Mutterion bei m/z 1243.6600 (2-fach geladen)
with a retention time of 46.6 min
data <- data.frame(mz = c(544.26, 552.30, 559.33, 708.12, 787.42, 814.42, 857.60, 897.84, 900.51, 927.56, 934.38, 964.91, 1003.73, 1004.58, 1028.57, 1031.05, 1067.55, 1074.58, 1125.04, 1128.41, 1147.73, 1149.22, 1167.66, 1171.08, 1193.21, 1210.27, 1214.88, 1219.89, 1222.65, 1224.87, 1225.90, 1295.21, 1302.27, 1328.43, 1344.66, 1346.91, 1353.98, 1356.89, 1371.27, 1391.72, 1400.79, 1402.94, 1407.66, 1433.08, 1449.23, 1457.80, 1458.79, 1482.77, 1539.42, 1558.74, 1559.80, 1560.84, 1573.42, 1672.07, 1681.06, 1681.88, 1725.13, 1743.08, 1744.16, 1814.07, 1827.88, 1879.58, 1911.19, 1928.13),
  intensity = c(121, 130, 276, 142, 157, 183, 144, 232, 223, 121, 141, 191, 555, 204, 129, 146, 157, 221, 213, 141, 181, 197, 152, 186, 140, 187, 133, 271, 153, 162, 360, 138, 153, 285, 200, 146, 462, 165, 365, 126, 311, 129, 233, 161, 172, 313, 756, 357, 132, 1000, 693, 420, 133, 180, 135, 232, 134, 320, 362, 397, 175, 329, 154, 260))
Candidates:
1. AMLQDIAALTGGQVISEEVGLELK picked at isotope +1: moderate
Precursor neutral mass: 2485.305 Da (M+1 peak)
Explained peaks: 559.33 [y_5 or b_5], 787.42 [y_7], 814.42 [b_8], 927.56 [b_9], 1003.73 [y_9], 1004.58 [y_9+i], 1028.57 [b_10], 1067.55 [b_11-18], 1400.79 [y_13], 1457.80 [y_14], 1482.77 [b_15], 1558.74 [y_15], 1559.80 [y_15+i], 1672.07 [y_16], 1681.88 [b_17-17], 1743.08 [y_17], 1744.16 [y_17+i], 1814.07 [y_18], 1827.88 [b_18]

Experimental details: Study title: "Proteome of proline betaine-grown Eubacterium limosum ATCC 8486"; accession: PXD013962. The biological source of the sample is Eubacterium limosum. Sample conditions: strain: ATCC 8486; material: cells; medium: defined medium with 50 mM proline betaine; treatment: growth substrate proline betaine. Protease used: trypsin. Acquisition instrument: Orbitrap Fusion. Expect fragment mass errors of up to 0.5 m/z.